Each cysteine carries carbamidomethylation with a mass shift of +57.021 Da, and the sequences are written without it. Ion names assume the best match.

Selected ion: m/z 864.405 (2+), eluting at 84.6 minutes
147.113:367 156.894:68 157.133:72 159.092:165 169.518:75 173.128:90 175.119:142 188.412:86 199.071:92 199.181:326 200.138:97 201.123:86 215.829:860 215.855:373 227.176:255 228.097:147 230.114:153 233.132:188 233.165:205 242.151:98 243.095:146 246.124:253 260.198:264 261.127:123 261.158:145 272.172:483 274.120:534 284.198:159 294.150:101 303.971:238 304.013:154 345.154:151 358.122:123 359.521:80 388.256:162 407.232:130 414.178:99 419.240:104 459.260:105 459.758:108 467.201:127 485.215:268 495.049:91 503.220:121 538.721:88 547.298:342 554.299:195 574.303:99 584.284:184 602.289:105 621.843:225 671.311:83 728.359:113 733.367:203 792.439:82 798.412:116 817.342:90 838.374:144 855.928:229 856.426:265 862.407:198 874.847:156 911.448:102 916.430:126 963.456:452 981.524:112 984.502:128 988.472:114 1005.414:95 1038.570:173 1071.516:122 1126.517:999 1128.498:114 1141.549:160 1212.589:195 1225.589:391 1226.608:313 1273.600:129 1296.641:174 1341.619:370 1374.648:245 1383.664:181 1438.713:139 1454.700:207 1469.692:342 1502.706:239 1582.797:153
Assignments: y10 (1126.517), b2 (274.120), y2 (272.172), y9 (963.456), y11 (1225.589), y5 (547.298), b5-18 (485.215), a2 (246.124), y14 (1454.700), y7 (733.367), y8 (862.407), b6-18 (584.284), y13 (1383.664), y12 (1296.641), imm W (159.092), internal ASA (230.114), b3 (345.154), y1 (175.119), b5 (503.220), b6 (602.289), y3 (419.240), a6 (574.303), b4-18 (414.178)
Rank 1: SWASAVYTEADGAFPR
ID confidence: high
Other candidates: none found
PTMs: none
Formula: C78H110N20O25
Explained intensity: 36%
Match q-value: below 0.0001
Source protein: LIM domain 7 (LMO7, A0A3Q1M7E1)
Protein positions: 287-302
Protein's organism: Bos taurus
Order not shown by the fragments: S1-W2, A10-D11, G12-A13

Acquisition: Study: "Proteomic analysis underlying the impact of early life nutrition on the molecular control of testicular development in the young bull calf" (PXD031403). Species: Bos taurus. Recorded for this sample: material: testes parenchyma. The peptides come from proteins digested with trypsin. Spectra were recorded on Q Exactive using HCD fragmentation.